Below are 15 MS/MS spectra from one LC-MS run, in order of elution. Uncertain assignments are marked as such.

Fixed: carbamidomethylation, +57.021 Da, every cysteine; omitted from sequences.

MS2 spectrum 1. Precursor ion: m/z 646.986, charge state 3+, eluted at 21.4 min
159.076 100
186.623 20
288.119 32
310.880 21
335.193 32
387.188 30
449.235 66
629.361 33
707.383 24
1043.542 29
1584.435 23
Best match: TGEVVGSHEGAHAFTVGQR
Posterior probability: 0.90
Alternative assignments: none found
Calculated mass: 1937.9344 Da
Backbone bonds with an ion: 5 of 18
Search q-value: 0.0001
Source protein: tRNA-specific 2-thiouridylase MnmA (mnmA, A0AAJ5SE68)
Protein positions: 224-242
Residues the ladder does not order: T1-G2, V5-E9, G10-A13, F14-R19
Marked peaks:
707.383	y6
1043.542	y10
159.076	b2
288.119	b3
387.188	b4
449.235	y8-H2O++

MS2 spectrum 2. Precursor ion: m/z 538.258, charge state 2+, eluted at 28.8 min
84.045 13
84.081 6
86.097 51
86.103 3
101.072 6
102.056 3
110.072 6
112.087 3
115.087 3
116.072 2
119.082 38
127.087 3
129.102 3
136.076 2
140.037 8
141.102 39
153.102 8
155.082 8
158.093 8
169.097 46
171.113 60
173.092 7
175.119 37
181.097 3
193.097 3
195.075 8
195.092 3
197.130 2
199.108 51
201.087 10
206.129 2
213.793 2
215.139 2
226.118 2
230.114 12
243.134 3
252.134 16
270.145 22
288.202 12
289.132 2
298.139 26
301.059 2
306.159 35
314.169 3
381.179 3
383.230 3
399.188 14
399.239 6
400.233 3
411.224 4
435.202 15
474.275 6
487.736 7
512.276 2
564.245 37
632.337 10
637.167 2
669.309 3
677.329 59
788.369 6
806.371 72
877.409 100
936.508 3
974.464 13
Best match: TPAEIEEMR
Posterior probability: 0.99
Alternative assignments: none found
Calculated mass: 1074.5016 Da
Backbone bonds with an ion: 8 of 8
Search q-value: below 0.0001
Residues the ladder does not order: none
Marked peaks:
175.119	y1
306.159	y2
435.202	y3
564.245	y4
677.329	y5
806.371	y6
877.409	y7
974.464	y8
487.736	y8++
199.108	b2
270.145	b3
399.188	b4
512.276	b5
158.093	y1-NH3
289.132	y2-NH3
181.097	b2-H2O
252.134	b3-H2O
381.179	b4-H2O
171.113	a2
141.102	internal-PA-CO
169.097	internal-PA
173.092	internal-AE-CO
201.087	internal-AE
215.139	internal-EI-CO
243.134	internal-EI
298.139	internal-PAE
314.169	internal-AEI
411.224	internal-PAEI
669.309	internal-PAEIEE
84.045	immonium E-H2O
86.097	immonium L/I
102.056	immonium E
112.087	immonium R-NH3

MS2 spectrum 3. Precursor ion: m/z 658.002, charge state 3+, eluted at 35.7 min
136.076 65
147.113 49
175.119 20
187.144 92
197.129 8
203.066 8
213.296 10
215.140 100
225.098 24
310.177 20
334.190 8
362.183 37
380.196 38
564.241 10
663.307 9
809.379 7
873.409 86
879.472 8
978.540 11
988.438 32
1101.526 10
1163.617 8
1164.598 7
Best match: ELHSDVQNAVLRGENYK
Posterior probability: 0.90
Alternative assignments: none found
Calculated mass: 1970.9810 Da
Backbone bonds with an ion: 6 of 16
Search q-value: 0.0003
Residues the ladder does not order: E1-H3, S4-Q7, N8-A9, L11-N15
Marked peaks:
147.113	y1
310.177	y2
879.472	y7
978.540	y8
1163.617	y10
380.196	b3
809.379	b7
362.183	b3-H2O
564.241	b5-H2O
663.307	b6-H2O
215.140	a2
203.066	internal-SD
225.098	internal-HS
136.076	immonium Y

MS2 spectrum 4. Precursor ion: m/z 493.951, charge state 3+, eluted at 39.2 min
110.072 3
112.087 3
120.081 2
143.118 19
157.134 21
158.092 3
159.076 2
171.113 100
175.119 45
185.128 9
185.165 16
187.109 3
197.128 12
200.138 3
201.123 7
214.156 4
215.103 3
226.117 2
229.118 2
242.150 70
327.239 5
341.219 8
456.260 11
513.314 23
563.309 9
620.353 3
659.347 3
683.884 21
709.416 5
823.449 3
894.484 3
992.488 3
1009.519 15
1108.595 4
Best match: IGALVDANGRPQLR
Posterior probability: 0.99
Alternative assignments: none found
Calculated mass: 1478.8318 Da
Backbone bonds with an ion: 7 of 13
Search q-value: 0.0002
Residues the ladder does not order: V5-D6, A7-R10, P11-L13
Marked peaks:
175.119	y1
513.314	y4
456.260	y8++
563.309	y10++
683.884	y13++
171.113	b2
242.150	b3
158.092	y1-NH3
709.416	y6-NH3
823.449	y7-NH3
894.484	y8-NH3
1009.519	y9-NH3
1108.595	y10-NH3
143.118	a2
214.156	a3
157.134	internal-AL-CO
185.128	internal-AL
187.109	internal-VD-CO
215.103	internal-VD
226.117	internal-PQ
341.219	internal-GALV
112.087	immonium R-NH3

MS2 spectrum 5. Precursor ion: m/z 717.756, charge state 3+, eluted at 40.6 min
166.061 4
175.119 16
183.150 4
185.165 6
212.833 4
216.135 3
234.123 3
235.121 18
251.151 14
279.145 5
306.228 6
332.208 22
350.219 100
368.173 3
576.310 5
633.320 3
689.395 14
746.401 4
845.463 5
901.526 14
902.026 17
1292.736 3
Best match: VLHPISGRPLVGHVLTTAQR
Posterior probability: 0.60
Alternative assignments: none found
Marked peaks:
175.119	y1
576.310	y5
689.395	y6
901.526	y17++
350.219	b3
332.208	b3-H2O
185.165	a2
235.121	internal-HP
251.151	internal-LH
902.026	y17++ iso1

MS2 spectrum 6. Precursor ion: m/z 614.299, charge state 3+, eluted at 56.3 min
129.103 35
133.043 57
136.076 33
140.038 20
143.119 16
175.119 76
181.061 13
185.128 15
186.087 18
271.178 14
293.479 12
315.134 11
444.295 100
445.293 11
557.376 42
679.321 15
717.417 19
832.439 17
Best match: NANHLELGCDCLGVIR
Posterior probability: 0.90
Alternative assignments: none found
Calculated mass: 1839.8720 Da
Backbone bonds with an ion: 7 of 15
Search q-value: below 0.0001
Residues the ladder does not order: N1-A2, N3-E6, L7-C9, G13-I15
Marked peaks:
175.119	y1
444.295	y4
557.376	y5
717.417	y6
832.439	y7
186.087	b2
679.321	b6
271.178	y2-NH3
133.043	immonium C(cam)

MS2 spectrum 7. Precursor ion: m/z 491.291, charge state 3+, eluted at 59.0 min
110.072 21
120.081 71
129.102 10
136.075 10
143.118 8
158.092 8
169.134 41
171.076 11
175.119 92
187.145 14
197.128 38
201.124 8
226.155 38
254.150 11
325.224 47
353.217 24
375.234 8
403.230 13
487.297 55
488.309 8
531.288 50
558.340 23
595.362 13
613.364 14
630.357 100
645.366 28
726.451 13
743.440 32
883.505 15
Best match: RLEITLTSAGAALR
Posterior probability: 0.90
Alternative assignments: none found
Calculated mass: 1470.8518 Da
Backbone bonds with an ion: 6 of 13
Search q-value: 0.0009
Residues the ladder does not order: R1-T5, G10-L13
Marked peaks:
175.119	y1
487.297	y5
558.340	y6
645.366	y7
613.364	b5
726.451	b6
158.092	y1-NH3
595.362	b5-H2O

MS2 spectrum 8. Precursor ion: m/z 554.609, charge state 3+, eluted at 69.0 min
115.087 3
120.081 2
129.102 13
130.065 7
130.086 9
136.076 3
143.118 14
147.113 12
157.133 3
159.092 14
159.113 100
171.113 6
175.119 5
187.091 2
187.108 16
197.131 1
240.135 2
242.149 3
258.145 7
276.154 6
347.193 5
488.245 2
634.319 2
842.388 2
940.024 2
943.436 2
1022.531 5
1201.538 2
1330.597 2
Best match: SVDDGVRDAITWAEK
Posterior probability: 0.90
Alternative assignments: none found
Calculated mass: 1660.8057 Da
Backbone bonds with an ion: 5 of 14
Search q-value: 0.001
Residues the ladder does not order: S1-V2, D3-I10, T11-W12
Marked peaks:
147.113	y1
276.154	y2
347.193	y3
634.319	y5
187.108	b2
129.102	y1-H2O
130.086	y1-NH3
258.145	y2-H2O
159.113	a2
159.092	immonium W

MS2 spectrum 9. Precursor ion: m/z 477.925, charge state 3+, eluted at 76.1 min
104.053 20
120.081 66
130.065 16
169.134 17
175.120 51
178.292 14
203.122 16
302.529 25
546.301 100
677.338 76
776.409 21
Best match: AGLTDVVVMGSNLR
Posterior probability: 0.90
Alternative assignments: none found
Calculated mass: 1430.7551 Da
Backbone bonds with an ion: 4 of 13
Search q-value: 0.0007
Source protein: Transcription-repair-coupling factor (mfd, A0AAD3ZZ97)
Protein positions: 1106-1119
Residues the ladder does not order: A1-V7, G10-L13
Marked peaks:
175.120	y1
546.301	y5
677.338	y6
776.409	y7
104.053	immonium M

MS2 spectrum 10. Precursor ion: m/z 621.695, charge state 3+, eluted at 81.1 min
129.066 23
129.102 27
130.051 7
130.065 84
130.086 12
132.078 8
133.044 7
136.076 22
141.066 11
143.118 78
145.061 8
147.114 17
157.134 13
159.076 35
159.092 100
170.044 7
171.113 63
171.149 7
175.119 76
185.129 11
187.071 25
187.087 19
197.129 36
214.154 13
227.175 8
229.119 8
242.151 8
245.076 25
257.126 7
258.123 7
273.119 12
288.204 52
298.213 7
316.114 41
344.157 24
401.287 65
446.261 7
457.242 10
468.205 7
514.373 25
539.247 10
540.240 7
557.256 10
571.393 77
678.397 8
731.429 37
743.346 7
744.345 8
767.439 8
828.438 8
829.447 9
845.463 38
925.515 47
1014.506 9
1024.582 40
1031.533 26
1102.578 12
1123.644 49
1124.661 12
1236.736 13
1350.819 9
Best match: VASGQALIVVGTHALLGEK
Posterior probability: 0.90
Alternative assignments: none found
Calculated mass: 1862.0625 Da
Backbone bonds with an ion: 8 of 18
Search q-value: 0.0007
Residues the ladder does not order: V1-A2, S3-L7, G11-T12, H13-L15, L16-E18
Marked peaks:
147.114	y1
446.261	y4
767.439	y7
925.515	y9
1024.582	y10
1123.644	y11
1236.736	y12
171.113	b2
129.102	y1-H2O
130.086	y1-NH3
143.118	a2
257.126	internal-GQA
273.119	internal-SGQ
298.213	internal-ALI
344.157	internal-ASGQ

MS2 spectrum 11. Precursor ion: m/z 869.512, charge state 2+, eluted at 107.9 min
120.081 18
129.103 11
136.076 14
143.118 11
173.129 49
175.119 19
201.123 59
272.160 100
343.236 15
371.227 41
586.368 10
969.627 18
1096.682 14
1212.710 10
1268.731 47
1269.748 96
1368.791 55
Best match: TVAVVGDGAVGLLGVLAAR
Posterior probability: 0.90
Alternative assignments: none found
Calculated mass: 1737.0149 Da
Backbone bonds with an ion: 7 of 18
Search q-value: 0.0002
Residues the ladder does not order: T1-V2, G6-D7, G8-L13, G14-A18
Marked peaks:
175.119	y1
586.368	y6
1096.682	y12
1268.731	y14
201.123	b2
272.160	b3
371.227	b4
173.129	a2
343.236	a4

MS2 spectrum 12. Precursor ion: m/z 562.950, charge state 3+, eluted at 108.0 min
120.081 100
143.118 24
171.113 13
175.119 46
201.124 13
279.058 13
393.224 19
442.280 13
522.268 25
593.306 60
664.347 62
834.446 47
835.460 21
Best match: FGMTMATLGLAAEFAR
Posterior probability: 0.90
Alternative assignments: none found
Calculated mass: 1685.8269 Da
Backbone bonds with an ion: 6 of 15
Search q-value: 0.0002
Residues the ladder does not order: F1-L8, G9-L10, F14-A15
Marked peaks:
175.119	y1
393.224	y3
522.268	y4
593.306	y5
664.347	y6
834.446	y8
143.118	internal-LG-CO
171.113	internal-LG
120.081	immonium F

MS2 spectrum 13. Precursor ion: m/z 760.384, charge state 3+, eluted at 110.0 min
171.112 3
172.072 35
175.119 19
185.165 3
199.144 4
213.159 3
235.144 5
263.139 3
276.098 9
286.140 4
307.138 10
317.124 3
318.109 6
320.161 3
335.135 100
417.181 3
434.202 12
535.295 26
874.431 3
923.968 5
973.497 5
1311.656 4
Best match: NGYVVADVDAALGRVEDAFAAR
Posterior probability: 0.60
Alternative assignments: none found
Marked peaks:
175.119	y1
535.295	y5
172.072	b2
335.135	b3
434.202	b4
317.124	b3-H2O
318.109	b3-NH3
417.181	b4-NH3
307.138	a3
171.112	internal-VA
199.144	internal-VV
235.144	internal-YV-CO
263.139	internal-YV
286.140	internal-VAD
320.161	internal-GYV

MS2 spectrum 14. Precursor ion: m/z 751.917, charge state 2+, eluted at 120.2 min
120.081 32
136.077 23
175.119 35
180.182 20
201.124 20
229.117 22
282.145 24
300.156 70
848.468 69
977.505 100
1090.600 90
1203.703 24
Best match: EVALIESAMSALLR
Posterior probability: 0.90
Alternative assignments: none found
Calculated mass: 1501.8174 Da
Backbone bonds with an ion: 6 of 13
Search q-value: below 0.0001
Residues the ladder does not order: E1-V2, S7-L13
Marked peaks:
175.119	y1
848.468	y8
977.505	y9
1090.600	y10
229.117	b2
300.156	b3
282.145	b3-H2O
201.124	a2

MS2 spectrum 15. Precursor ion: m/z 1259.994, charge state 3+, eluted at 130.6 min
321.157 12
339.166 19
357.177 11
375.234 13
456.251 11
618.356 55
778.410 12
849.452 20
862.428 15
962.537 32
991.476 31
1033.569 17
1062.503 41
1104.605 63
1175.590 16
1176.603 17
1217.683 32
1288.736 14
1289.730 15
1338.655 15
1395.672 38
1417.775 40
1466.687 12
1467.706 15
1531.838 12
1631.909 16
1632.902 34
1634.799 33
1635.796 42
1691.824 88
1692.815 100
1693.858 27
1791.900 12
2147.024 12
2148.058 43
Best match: LLDAHDLALAALAEITPASTVGPAAGYIAEEDGSVSLR
Posterior probability: 0.50
Alternative assignments: LLDAHDLALAALAEITPASTVGPAAGYLAEEDGSVSLR - 0.50
Marked peaks, assuming the first:
375.234	y3
618.356	y6
862.428	y8
991.476	y9
1062.503	y10
1175.590	y11
1338.655	y12
1395.672	y13
1466.687	y14
1634.799	y16
1691.824	y17
2147.024	y22
778.410	b7
849.452	b8
962.537	b9
1033.569	b10
1104.605	b11
1217.683	b12
1288.736	b13
1417.775	b14
1631.909	b16
357.177	internal-TPAS
1176.603	y11 iso1
1289.730	b13 iso1
1635.796	y16 iso1
1692.815	y17 iso1

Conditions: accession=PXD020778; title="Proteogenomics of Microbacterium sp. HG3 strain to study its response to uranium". Sampled organism(s): Microbacterium sp. Conditions of this sample: strain: HG3. Peptides were produced with trypsin as the protease. The mass spectrometer used for acquisition was Q Exactive HF.